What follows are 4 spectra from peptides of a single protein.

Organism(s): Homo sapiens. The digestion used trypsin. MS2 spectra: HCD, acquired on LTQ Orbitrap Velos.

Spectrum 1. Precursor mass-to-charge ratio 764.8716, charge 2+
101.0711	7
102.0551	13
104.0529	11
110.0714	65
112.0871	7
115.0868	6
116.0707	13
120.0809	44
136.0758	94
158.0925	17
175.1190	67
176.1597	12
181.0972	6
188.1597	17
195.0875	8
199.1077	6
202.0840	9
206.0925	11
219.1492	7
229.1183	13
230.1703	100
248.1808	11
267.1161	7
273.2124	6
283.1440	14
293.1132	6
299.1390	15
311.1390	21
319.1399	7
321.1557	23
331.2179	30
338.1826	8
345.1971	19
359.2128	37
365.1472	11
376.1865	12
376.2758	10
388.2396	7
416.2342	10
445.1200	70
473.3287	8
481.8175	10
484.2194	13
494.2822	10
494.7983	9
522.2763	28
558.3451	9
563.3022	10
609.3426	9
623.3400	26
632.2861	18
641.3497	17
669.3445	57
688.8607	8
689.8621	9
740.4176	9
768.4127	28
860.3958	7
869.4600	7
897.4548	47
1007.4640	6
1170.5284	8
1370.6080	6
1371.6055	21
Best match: [TMT6plex]-EYFVEMYYR
Match confidence: 99%
Peak assignments:
101.0711	7	unassigned
102.0551	13	immonium E
104.0529	11	immonium M
110.0714	65	unassigned
112.0871	7	immonium R-17
115.0868	6	unassigned
116.0707	13	unassigned
120.0809	44	immonium F
136.0758	94	immonium Y
158.0925	17	y1-17
175.1190	67	y1
176.1597	12	unassigned
181.0972	6	unassigned
188.1597	17	unassigned
195.0875	8	unassigned
199.1077	6	unassigned
202.0840	9	unassigned
206.0925	11	unassigned
219.1492	7	unassigned
229.1183	13	internal-VE
230.1703	100	intact tag
248.1808	11	unassigned
267.1161	7	unassigned
273.2124	6	unassigned
283.1440	14	internal-YF-28
293.1132	6	unassigned
299.1390	15	unassigned
311.1390	21	internal-YF
319.1399	7	unassigned
321.1557	23	y2-17
331.2179	30	a1
338.1826	8	y2
345.1971	19	unassigned
359.2128	37	b1
365.1472	11	unassigned
376.1865	12	internal-FVE
376.2758	10	unassigned
388.2396	7	unassigned
416.2342	10	unassigned
445.1200	70	unassigned
473.3287	8	unassigned
481.8175	10	unassigned
484.2194	13	y3-17
494.2822	10	a2
494.7983	9	unassigned
522.2763	28	b2
558.3451	9	unassigned
563.3022	10	unassigned
609.3426	9	unassigned
623.3400	26	unassigned
632.2861	18	y4
641.3497	17	a3
669.3445	57	b3
688.8607	8	unassigned
689.8621	9	unassigned
740.4176	9	a4
768.4127	28	b4
860.3958	7	y6
869.4600	7	a5
897.4548	47	b5
1007.4640	6	y7
1170.5284	8	y8
1370.6080	6	unassigned
1371.6055	21	unassigned

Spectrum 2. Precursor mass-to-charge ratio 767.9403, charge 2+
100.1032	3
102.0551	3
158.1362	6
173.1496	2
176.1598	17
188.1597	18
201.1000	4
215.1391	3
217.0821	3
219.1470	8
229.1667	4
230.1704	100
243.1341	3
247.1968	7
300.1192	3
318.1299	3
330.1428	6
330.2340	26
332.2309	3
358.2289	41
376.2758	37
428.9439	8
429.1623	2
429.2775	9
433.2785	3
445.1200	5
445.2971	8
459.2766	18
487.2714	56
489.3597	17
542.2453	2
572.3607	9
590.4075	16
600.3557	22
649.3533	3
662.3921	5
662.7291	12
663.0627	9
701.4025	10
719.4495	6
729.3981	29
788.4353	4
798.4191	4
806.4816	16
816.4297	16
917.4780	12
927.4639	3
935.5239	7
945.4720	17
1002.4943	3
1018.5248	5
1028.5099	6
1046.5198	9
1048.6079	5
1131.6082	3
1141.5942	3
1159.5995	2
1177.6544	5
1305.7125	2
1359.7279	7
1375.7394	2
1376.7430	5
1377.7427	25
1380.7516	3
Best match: [TMT6plex]-QELESETLK[TMT6plex]
Match confidence: 99%
Peak assignments:
100.1032	3	unassigned
102.0551	3	immonium E
158.1362	6	unassigned
173.1496	2	unassigned
176.1598	17	unassigned
188.1597	18	unassigned
201.1000	4	unassigned
215.1391	3	internal-TL
217.0821	3	internal-ES
219.1470	8	unassigned
229.1667	4	unassigned
230.1704	100	intact tag
243.1341	3	internal-EL
247.1968	7	unassigned
300.1192	3	internal-SET-18
318.1299	3	internal-SET
330.1428	6	unassigned
330.2340	26	a1
332.2309	3	unassigned
358.2289	41	b1
376.2758	37	y1
428.9439	8	unassigned
429.1623	2	unassigned
429.2775	9	unassigned
433.2785	3	unassigned
445.1200	5	unassigned
445.2971	8	unassigned
459.2766	18	a2
487.2714	56	b2
489.3597	17	y2
542.2453	2	unassigned
572.3607	9	a3
590.4075	16	y3
600.3557	22	b3
649.3533	3	unassigned
662.3921	5	unassigned
662.7291	12	unassigned
663.0627	9	unassigned
701.4025	10	a4
719.4495	6	y4
729.3981	29	b4
788.4353	4	a5
798.4191	4	b5-18
806.4816	16	y5
816.4297	16	b5
917.4780	12	a6
927.4639	3	b6-18
935.5239	7	y6
945.4720	17	b6
1002.4943	3	unassigned
1018.5248	5	a7
1028.5099	6	b7-18
1046.5198	9	b7
1048.6079	5	y7
1131.6082	3	a8
1141.5942	3	b8-18
1159.5995	2	b8
1177.6544	5	y8
1305.7125	2	unassigned
1359.7279	7	unassigned
1375.7394	2	unassigned
1376.7430	5	unassigned
1377.7427	25	unassigned
1380.7516	3	unassigned

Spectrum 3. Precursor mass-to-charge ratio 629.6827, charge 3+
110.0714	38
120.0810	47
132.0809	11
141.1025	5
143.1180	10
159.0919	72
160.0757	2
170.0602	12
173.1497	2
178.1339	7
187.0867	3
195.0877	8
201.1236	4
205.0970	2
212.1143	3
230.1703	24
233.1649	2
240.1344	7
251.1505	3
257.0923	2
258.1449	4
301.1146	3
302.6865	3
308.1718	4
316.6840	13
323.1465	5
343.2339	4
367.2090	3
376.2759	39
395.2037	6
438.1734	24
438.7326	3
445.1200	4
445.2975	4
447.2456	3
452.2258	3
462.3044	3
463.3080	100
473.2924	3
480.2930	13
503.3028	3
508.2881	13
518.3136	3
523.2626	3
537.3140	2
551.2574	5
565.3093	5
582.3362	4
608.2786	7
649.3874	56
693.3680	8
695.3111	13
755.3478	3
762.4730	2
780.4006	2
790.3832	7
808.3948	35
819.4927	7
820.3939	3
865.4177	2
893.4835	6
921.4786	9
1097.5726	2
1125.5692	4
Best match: LSGLHGQDLFGIWSK[TMT6plex]
Match confidence: 99%
Peak assignments:
110.0714	38	immonium H
120.0810	47	immonium F
132.0809	11	unassigned
141.1025	5	unassigned
143.1180	10	unassigned
159.0919	72	immonium W
160.0757	2	unassigned
170.0602	12	unassigned
173.1497	2	unassigned
178.1339	7	unassigned
187.0867	3	unassigned
195.0877	8	internal-HG
201.1236	4	b2
205.0970	2	internal-FG
212.1143	3	unassigned
230.1703	24	intact tag
233.1649	2	unassigned
240.1344	7	b3-18
251.1505	3	internal-LH
257.0923	2	unassigned
258.1449	4	b3
301.1146	3	internal-GQD
302.6865	3	unassigned
308.1718	4	internal-GLH
316.6840	13	y3-17^2
323.1465	5	internal-HGQ
343.2339	4	unassigned
367.2090	3	unassigned
376.2759	39	y1
395.2037	6	internal-SGLH
438.1734	24	internal-HGQD
438.7326	3	unassigned
445.1200	4	unassigned
445.2975	4	y2-18
447.2456	3	unassigned
452.2258	3	unassigned
462.3044	3	unassigned
463.3080	100	y2
473.2924	3	unassigned
480.2930	13	a5
503.3028	3	unassigned
508.2881	13	b5
518.3136	3	unassigned
523.2626	3	unassigned
537.3140	2	a6
551.2574	5	unassigned
565.3093	5	b6
582.3362	4	unassigned
608.2786	7	unassigned
649.3874	56	y3
693.3680	8	b7
695.3111	13	unassigned
755.3478	3	unassigned
762.4730	2	y4
780.4006	2	a8
790.3832	7	b8-18
808.3948	35	b8
819.4927	7	y5
820.3939	3	unassigned
865.4177	2	unassigned
893.4835	6	a9
921.4786	9	b9
1097.5726	2	a11
1125.5692	4	b11

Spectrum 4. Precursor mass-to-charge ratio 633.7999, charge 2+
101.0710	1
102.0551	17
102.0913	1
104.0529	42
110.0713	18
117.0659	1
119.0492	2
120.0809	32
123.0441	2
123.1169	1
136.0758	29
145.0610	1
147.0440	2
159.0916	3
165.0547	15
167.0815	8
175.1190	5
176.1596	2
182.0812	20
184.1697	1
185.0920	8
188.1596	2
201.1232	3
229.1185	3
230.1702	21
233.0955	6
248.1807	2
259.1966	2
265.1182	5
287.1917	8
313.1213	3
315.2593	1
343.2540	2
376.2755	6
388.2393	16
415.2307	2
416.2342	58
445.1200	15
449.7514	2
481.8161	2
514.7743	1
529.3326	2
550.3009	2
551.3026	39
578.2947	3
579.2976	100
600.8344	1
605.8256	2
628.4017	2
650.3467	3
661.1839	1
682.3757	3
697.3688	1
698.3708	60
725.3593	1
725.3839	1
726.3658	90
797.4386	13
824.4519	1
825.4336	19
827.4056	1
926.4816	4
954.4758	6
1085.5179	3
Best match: [TMT6plex]-GEYFVEMY
Match confidence: 99%
Peak assignments:
101.0710	1	unassigned
102.0551	17	immonium E
102.0913	1	unassigned
104.0529	42	immonium M
110.0713	18	unassigned
117.0659	1	unassigned
119.0492	2	unassigned
120.0809	32	immonium F
123.0441	2	unassigned
123.1169	1	unassigned
136.0758	29	immonium Y
145.0610	1	unassigned
147.0440	2	unassigned
159.0916	3	unassigned
165.0547	15	unassigned
167.0815	8	unassigned
175.1190	5	unassigned
176.1596	2	unassigned
182.0812	20	y1
184.1697	1	unassigned
185.0920	8	unassigned
188.1596	2	unassigned
201.1232	3	internal-VE-28
229.1185	3	internal-VE
230.1702	21	intact tag
233.0955	6	unassigned
248.1807	2	unassigned
259.1966	2	a1
265.1182	5	unassigned
287.1917	8	b1
313.1213	3	y2
315.2593	1	unassigned
343.2540	2	unassigned
376.2755	6	unassigned
388.2393	16	a2
415.2307	2	unassigned
416.2342	58	b2
445.1200	15	unassigned
449.7514	2	unassigned
481.8161	2	unassigned
514.7743	1	unassigned
529.3326	2	unassigned
550.3009	2	unassigned
551.3026	39	a3
578.2947	3	unassigned
579.2976	100	b3
600.8344	1	unassigned
605.8256	2	unassigned
628.4017	2	unassigned
650.3467	3	unassigned
661.1839	1	unassigned
682.3757	3	unassigned
697.3688	1	unassigned
698.3708	60	a4
725.3593	1	unassigned
725.3839	1	unassigned
726.3658	90	b4
797.4386	13	a5
824.4519	1	unassigned
825.4336	19	b5
827.4056	1	unassigned
926.4816	4	a6
954.4758	6	b6
1085.5179	3	b7

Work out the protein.
Prostatic acid phosphatase (ACP3, P15309).

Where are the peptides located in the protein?
QELESETLK (165-173), LSGLHGQDLFGIWSK (194-208), GEYFVEMY (323-330), EYFVEMYYR (324-332).

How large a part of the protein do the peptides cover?
Coverage = 34/386 residues = 9%.